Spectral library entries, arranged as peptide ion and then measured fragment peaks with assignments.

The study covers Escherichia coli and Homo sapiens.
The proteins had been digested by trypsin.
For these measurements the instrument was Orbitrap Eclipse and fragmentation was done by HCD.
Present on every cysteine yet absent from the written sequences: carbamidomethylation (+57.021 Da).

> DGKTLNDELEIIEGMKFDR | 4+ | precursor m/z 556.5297
120.081	158	imm. F
129.102	308	?
140.107	137	?
175.119	348	y1
181.554	126	?
187.144	144	TL-CO internal
197.128	165	TL-H2O internal
199.181	250	II-CO internal
215.139	625	TL internal
227.175	127	II internal
243.134	706	EL internal
245.077	183	DE internal
356.218	220	LEI internal
372.680	160	b7++
377.190	181	y6++
432.706	162	y7-H2O++
437.213	179	y3
441.711	352	y7++
458.207	175	?
497.272	116	b5-H2O
498.253	739	y8++
515.283	216	b5
521.160	147	?
539.170	195	?
554.795	711	y9++
565.310	175	y4
610.311	489	y10-H2O++
619.316	999	y10++
629.326	129	b6
652.305	185	?
675.858	626	y11++
707.438	113	?
744.352	422	b7
753.371	655	y6
765.389	193	?
856.371	194	b8-NH3
873.395	446	b8
882.413	808	y7
995.497	506	y8
1108.579	138	y9
Match confidence: confident

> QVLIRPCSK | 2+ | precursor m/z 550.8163
84.045	68	imm. Q-NH3
84.081	163	imm. K-NH3
86.097	184	imm. L/I
101.072	72	a1
129.103	224	y1-H2O
136.077	173	?
147.114	106	y1
175.120	129	?
182.130	181	?
183.114	234	?
200.141	326	a2
210.125	129	b2-H2O
217.083	64	?
228.136	139	b2
234.146	64	y2
244.167	134	?
251.123	64	?
437.256	83	y7++
443.219	79	?
445.238	60	?
473.312	62	?
477.767	70	b8++
491.233	121	y4
533.302	77	?
541.815	707	p-H2O++
542.310	999	p-NH3++
545.273	111	?
545.606	80	?
546.250	64	?
602.355	73	?
647.334	163	y5
673.394	90	?
686.861	111	?
747.866	60	?
760.418	213	y6
847.493	60	?
858.467	61	?
873.503	641	y7
885.431	71	?
972.569	61	y8
Match confidence: confident